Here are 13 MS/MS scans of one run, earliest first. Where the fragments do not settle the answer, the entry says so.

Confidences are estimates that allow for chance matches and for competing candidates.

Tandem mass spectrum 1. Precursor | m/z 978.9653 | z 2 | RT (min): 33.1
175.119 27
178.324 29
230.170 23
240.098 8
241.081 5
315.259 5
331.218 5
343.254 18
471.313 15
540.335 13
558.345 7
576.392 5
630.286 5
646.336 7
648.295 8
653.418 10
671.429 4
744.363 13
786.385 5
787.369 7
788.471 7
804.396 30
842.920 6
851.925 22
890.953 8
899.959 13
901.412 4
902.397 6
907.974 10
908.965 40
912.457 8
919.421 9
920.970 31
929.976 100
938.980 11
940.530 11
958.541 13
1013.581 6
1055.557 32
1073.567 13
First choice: (+229.16)-LQSIGT(+79.97)EN(+0.98)TEENRR - probable
Share of listed intensity explained: 57%
Neutral mass: 1955.916 Da
Peaks accounted for: 175.119 = y1, 230.170 = cleaved tag, 315.259 = a1, 331.218 = y2, 343.254 = b1, 471.313 = b2, 540.335 = b3-H2O, 558.345 = b3, 653.418 = b4-H2O, 671.429 = b4, 786.385 = y6-H2O, 787.369 = y6-NH3, 804.396 = y6, 842.920 = b13-H3PO4++, 901.412 = y7-H2O, 902.397 = y7-NH3, 919.421 = y7, 929.976 = prec-H3PO4++, 940.530 = b7-H3PO4, 1055.557 = b8-H3PO4

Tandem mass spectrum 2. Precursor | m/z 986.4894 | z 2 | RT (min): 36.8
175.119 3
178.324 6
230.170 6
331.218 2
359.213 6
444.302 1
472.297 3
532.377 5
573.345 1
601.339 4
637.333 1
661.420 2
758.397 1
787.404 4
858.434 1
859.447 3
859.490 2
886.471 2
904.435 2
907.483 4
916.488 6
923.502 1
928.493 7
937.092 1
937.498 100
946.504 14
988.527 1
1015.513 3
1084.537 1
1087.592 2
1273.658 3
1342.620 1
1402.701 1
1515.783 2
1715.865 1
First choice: (+229.16)-ELEGEVES(+79.97)EQ(+0.98)K(+229.16)R - probable
Share of listed intensity explained: 77%
Taxon: Mus musculus
Neutral mass: 1970.964 Da
Peaks accounted for: 175.119 = y1, 230.170 = cleaved tag, 331.218 = a1, 359.213 = b1, 444.302 = a2, 472.297 = b2, 532.377 = y2, 573.345 = a3, 601.339 = b3, 637.333 = y9-H3PO4++, 661.420 = y3, 758.397 = y11-H3PO4++, 787.404 = b5, 859.490 = y5-H3PO4, 886.471 = b6, 937.498 = prec-H3PO4++, 988.527 = y6-H3PO4, 1015.513 = b7, 1084.537 = b8-H3PO4, 1087.592 = y7-H3PO4, 1273.658 = y9-H3PO4, 1342.620 = b10-H3PO4, 1402.701 = y10-H3PO4, 1515.783 = y11-H3PO4

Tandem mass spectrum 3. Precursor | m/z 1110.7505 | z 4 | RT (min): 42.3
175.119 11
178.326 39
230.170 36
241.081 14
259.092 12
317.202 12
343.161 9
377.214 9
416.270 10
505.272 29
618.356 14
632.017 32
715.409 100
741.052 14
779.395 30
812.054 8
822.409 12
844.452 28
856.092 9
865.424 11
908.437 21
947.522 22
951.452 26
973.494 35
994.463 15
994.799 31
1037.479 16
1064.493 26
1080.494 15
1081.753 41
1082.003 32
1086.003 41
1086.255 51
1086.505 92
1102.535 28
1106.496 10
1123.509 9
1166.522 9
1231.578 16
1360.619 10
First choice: (+229.16)-SVSETSEDK(+229.16)K(+229.16)DEES(+79.97)DEEEEEEEEEEPLGATTR isolated at M+1 - favoured; (+229.16)-SVS(+79.97)ETSEDK(+229.16)K(+229.16)DEESDEEEEEEEEEEPLGATTR isolated at M+1 - outside chance
These differ only in where the modification sits.
Taxon: Mus musculus
Neutral mass: 4438.973 Da (M+1 peak)
Peaks accounted for (best match): 175.119 = y1, 230.170 = cleaved tag, 241.081 = internal EE-H2O, 259.092 = internal EE, 317.202 = b1, 377.214 = y3, 416.270 = b2, 505.272 = y5, 618.356 = y6, 632.017 = b11+++, 715.409 = y7, 812.054 = b15+++, 844.452 = y8, 947.522 = b11++, 973.494 = y9, 1064.493 = b8, 1086.003 = prec-H3PO4++++, 1086.255 = prec-H3PO4++++ isotope, 1086.505 = prec-H3PO4++++ 2nd isotope, 1102.535 = y10, 1231.578 = y11, 1360.619 = y12

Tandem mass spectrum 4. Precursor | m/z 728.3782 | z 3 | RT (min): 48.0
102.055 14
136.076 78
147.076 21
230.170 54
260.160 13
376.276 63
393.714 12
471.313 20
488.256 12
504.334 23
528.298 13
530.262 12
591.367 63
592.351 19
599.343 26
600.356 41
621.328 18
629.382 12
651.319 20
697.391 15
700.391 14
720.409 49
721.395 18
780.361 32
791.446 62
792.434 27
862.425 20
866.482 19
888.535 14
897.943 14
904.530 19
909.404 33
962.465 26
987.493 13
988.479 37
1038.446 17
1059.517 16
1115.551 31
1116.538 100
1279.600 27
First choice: (+229.16)-AGLEQ(+0.98)GSDAGYLAESQK(+229.16) - probable
Share of listed intensity explained: 58%
Taxon: Mus musculus
Neutral mass: 2182.113 Da
Peaks accounted for: 102.055 = imm(E), 136.076 = imm(Y), 230.170 = cleaved tag, 376.276 = y1, 471.313 = b3, 504.334 = y2, 591.367 = y3, 600.356 = b4, 720.409 = y4, 791.446 = y5, 904.530 = y6, 988.479 = b8, 1059.517 = b9, 1116.538 = b10, 1279.600 = b11

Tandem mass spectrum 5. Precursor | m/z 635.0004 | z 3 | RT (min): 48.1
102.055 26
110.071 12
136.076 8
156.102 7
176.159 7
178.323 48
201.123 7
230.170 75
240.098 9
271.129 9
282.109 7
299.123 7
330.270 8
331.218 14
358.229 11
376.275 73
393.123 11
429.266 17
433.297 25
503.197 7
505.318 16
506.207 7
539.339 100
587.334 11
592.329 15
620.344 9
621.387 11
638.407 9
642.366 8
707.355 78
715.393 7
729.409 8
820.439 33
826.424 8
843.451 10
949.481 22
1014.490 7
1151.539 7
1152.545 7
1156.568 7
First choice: (+229.16)-QAYDLQ(+0.98)SDNVYK(+229.16) - secure
Share of listed intensity explained: 59%
Taxon: Mus musculus
Neutral mass: 1901.979 Da
Peaks accounted for: 136.076 = imm(Y), 230.170 = cleaved tag, 358.229 = b1, 376.275 = y1, 429.266 = b2, 539.339 = y2, 592.329 = b3, 638.407 = y3, 707.355 = b4, 820.439 = b5, 949.481 = b6, 1151.539 = b8, 1152.545 = b8 isotope

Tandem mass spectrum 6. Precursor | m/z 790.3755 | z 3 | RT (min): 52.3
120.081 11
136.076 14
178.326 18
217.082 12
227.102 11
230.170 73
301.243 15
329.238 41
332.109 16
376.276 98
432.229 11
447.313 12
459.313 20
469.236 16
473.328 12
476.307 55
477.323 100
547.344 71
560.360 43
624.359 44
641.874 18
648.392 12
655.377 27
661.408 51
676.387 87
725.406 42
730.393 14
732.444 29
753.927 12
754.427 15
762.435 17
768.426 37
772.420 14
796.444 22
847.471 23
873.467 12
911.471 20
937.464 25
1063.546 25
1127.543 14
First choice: (+229.16)-VFAENMC(+45.99)GLSEDATM(+15.99)TK(+229.16) isolated at M+2 - probable; (+229.16)-VFAEN(+0.98)MC(+45.99)GLSEDATM(+15.99)TK(+229.16) isolated at M+1 - outside chance
The 1 Da shift has two readings: isotope or deamidation.
Share of listed intensity explained: 78%
Taxon: Mus musculus
Neutral mass: 2368.105 Da (M+2 peak)
Peaks accounted for (best match): 120.081 = imm(F), 217.082 = internal SE, 230.170 = cleaved tag, 301.243 = a1, 329.238 = b1, 332.109 = internal SED, 376.276 = y1, 459.313 = y2-H2O, 476.307 = b2, 477.323 = y2, 547.344 = b3, 560.360 = y3-CH4SO, 624.359 = y3, 648.392 = a4, 661.408 = y4-CH4SO, 676.387 = b4, 725.406 = y4, 732.444 = y5-CH4SO, 772.420 = b5-H2O, 796.444 = y5, 847.471 = y6-CH4SO, 911.471 = y6, 1063.546 = y8-CH4SO, 1127.543 = y8

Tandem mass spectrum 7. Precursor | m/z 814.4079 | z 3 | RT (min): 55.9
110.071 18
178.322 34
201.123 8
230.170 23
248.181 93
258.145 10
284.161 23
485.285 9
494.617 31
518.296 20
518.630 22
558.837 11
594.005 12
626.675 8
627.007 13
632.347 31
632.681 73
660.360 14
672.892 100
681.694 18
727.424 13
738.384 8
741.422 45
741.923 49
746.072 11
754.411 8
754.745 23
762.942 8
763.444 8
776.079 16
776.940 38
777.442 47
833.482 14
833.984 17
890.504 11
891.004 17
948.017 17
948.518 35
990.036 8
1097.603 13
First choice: (+229.16)-K(+229.16)AISEELDHALNDM(+15.99)TS(+79.97)I - uncertain; (+229.16)-K(+229.16)AISEELDHALNDM(+15.99)T(+79.97)SI - outside chance
These differ only in where the modification sits.
Taxon: Mus musculus
Neutral mass: 2440.202 Da
Peaks accounted for (best match): 110.071 = imm(H), 201.123 = y2-H3PO4, 230.170 = cleaved tag, 558.837 = b6++, 672.892 = b8++, 741.422 = b9++, 741.923 = b9++ isotope, 776.940 = b10++, 777.442 = b10++ isotope, 833.482 = b11++, 833.984 = b11++ isotope, 890.504 = b12++, 891.004 = b12++ isotope, 948.017 = b13++, 948.518 = b13++ isotope

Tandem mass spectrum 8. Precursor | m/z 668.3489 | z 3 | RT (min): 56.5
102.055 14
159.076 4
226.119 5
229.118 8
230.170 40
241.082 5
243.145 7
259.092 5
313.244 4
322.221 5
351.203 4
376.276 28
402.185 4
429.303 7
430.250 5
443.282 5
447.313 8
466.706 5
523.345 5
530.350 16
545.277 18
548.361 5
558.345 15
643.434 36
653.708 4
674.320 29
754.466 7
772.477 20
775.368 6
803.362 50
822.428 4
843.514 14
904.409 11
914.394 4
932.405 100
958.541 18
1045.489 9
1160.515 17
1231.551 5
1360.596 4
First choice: (+229.16)-AEDEEEIN(-17.03)AELTAK(+229.16) - favoured
Neutral mass: 2002.025 Da
Peaks accounted for: 102.055 = imm(E), 230.170 = cleaved tag, 241.082 = internal EE-H2O, 259.092 = internal EE, 322.221 = y4-H2O++, 376.276 = y1, 429.303 = y2-H2O, 430.250 = b2, 447.313 = y2, 530.350 = y3-H2O, 545.277 = b3, 548.361 = y3, 643.434 = y4-H2O, 674.320 = b4, 772.477 = y5-H2O, 775.368 = a5, 803.362 = b5, 843.514 = y6-H2O, 904.409 = a6, 914.394 = b6-H2O, 932.405 = b6, 958.541 = y7, 1045.489 = b7

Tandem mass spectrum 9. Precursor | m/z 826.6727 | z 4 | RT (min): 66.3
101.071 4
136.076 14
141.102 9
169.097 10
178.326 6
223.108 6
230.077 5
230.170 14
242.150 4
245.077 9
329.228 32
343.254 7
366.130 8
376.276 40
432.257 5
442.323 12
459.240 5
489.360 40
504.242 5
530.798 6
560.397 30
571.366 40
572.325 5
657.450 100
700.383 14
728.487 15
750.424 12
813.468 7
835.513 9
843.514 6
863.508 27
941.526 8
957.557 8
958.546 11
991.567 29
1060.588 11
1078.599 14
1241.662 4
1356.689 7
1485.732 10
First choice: (+229.16)-IVENLQS(+79.97)FNEITAM(+15.99)TGDGVNDAPALK(+229.16) isolated at M+2 - uncertain; (+229.16)-IVENLQSFNEIT(+79.97)AM(+15.99)TGDGVNDAPALK(+229.16) isolated at M+2 - outside chance; (+229.16)-IVENLQSFNEITAM(+15.99)T(+79.97)GDGVNDAPALK(+229.16) isolated at M+2 - outside chance; (+229.16)-IVEN(+0.98)LQS(+79.97)FNEITAM(+15.99)TGDGVNDAPALK(+229.16) isolated at M+1 - outside chance
Neutral mass: 3302.662 Da (M+2 peak)
Peaks accounted for (best match): 101.071 = imm(Q), 141.102 = internal AP-CO, 169.097 = internal AP, 230.077 = internal ND, 230.170 = cleaved tag, 242.150 = internal LQ, 329.228 = y4++, 343.254 = b1, 376.276 = y1, 442.323 = b2, 489.360 = y2, 504.242 = internal FNEI, 560.397 = y3, 571.366 = b3, 657.450 = y4, 728.487 = y5, 843.514 = y6, 957.557 = y7

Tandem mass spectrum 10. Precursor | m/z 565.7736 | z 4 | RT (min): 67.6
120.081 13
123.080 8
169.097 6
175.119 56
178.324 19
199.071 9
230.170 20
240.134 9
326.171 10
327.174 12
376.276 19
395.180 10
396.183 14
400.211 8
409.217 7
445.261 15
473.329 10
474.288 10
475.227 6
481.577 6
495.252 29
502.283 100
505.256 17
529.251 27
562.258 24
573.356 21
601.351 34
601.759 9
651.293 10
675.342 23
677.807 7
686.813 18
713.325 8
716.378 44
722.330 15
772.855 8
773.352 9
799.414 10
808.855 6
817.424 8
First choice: (+229.16)-GTGGVDTAAVGAVFDISNADR and a calcium ion in place of two protons (+37.947 Da), position not fixed by the fragments - probable
Taxon: Mus musculus
Neutral mass: 2259.065 Da
Peaks accounted for: 120.081 = imm(F), 175.119 = y1, 230.170 = cleaved tag, 445.261 = b3, 474.288 = a4, 475.227 = y4, 502.283 = b4, 562.258 = y5, 573.356 = a5, 601.351 = b5, 601.759 = y11++, 651.293 = y12++, 675.342 = y6, 677.807 = y13-H2O++, 686.813 = y13++, 713.325 = y14-H2O++, 716.378 = b6, 722.330 = y14++, 772.855 = y15++, 773.352 = y15++ isotope, 799.414 = b7-H2O, 817.424 = b7

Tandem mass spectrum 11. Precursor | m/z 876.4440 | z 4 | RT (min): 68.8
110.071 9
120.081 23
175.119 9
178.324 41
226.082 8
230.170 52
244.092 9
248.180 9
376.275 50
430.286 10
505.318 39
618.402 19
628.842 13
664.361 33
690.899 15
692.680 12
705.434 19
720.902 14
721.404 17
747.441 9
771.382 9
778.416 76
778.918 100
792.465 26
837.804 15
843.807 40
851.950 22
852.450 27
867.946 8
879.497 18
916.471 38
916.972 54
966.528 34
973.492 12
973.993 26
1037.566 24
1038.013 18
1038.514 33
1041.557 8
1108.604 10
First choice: (+229.16)-EK(+229.16)LC(+45.99)YVALDFEQEM(+15.99)ATAASSSSLEK(+229.16) isolated at M+3 - favoured; (+229.16)-EK(+229.16)LC(+45.99)YVALDFEQ(+0.98)EM(+15.99)ATAASSSSLEK(+229.16) isolated at M+2 - outside chance
The 1 Da shift has two readings: isotope or deamidation.
Neutral mass: 3501.747 Da (M+3 peak)
Peaks accounted for (best match): 120.081 = imm(F), 230.170 = cleaved tag, 376.275 = y1, 505.318 = y2, 618.402 = y3, 705.434 = y4, 792.465 = y5, 879.497 = y6, 966.528 = y7, 1037.566 = y8, 1108.604 = y9

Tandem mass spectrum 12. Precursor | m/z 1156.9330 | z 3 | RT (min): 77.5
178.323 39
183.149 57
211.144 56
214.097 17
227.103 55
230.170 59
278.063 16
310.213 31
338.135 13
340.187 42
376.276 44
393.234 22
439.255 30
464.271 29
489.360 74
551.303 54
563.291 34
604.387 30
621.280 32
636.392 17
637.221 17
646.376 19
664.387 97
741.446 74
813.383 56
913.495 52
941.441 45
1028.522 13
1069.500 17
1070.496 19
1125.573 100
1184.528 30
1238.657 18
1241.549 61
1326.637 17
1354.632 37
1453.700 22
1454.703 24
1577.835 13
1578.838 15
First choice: (+229.16)-YASIC(+45.99)QQN(+0.98)GIVPIVEPEILPDGDHDLK(+229.16) - probable; (+229.16)-YASIC(+45.99)QQ(+0.98)NGIVPIVEPEILPDGDHDLK(+229.16) - outside chance
These differ only in where the modification sits.
Share of listed intensity explained: 93%
Neutral mass: 3467.777 Da
Peaks accounted for (best match): 183.149 = internal PI-CO, 211.144 = internal PI, 227.103 = internal EP, 230.170 = cleaved tag, 278.063 = internal C(+45.99)Q, 310.213 = internal IVP, 340.187 = internal PEI, 376.276 = y1, 393.234 = b1, 439.255 = internal PIVE, 464.271 = b2, 489.360 = y2, 551.303 = b3, 563.291 = y8++, 604.387 = y3, 636.392 = a4, 637.221 = internal PDGDHD, 646.376 = b4-H2O, 664.387 = b4, 741.446 = y4, 813.383 = b5, 913.495 = y6, 941.441 = b6, 1028.522 = y7, 1069.500 = b7, 1070.496 = b7 isotope, 1125.573 = y8, 1184.528 = b8, 1238.657 = y9, 1241.549 = b9, 1326.637 = a10, 1354.632 = b10, 1453.700 = b11, 1454.703 = b11 isotope, 1577.835 = y12, 1578.838 = y12 isotope

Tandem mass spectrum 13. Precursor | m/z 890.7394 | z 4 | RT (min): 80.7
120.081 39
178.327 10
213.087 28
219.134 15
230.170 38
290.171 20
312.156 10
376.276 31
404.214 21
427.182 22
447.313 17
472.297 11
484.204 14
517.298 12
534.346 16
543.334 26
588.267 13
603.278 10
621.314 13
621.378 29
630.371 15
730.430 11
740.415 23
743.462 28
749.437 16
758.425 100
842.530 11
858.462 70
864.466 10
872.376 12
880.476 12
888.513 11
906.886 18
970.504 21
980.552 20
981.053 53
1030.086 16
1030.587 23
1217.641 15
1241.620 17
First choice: none found
Neutral mass: 3558.928 Da

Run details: The sample derives from Mus musculus. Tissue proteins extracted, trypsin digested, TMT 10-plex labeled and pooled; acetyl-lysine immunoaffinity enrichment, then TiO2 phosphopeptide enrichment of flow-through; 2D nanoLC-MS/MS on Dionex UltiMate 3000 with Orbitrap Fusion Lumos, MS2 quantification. Experimental condition: strain: C57BL/6J; material: quadriceps muscle; extract: TiO2 phosphopeptide enrichment (acetyl-lysine flow-through); sex: male; mixed groups: young, aged, aged + Corylin, pooled reference. Digestion: trypsin. MS instrument: Orbitrap Fusion Lumos.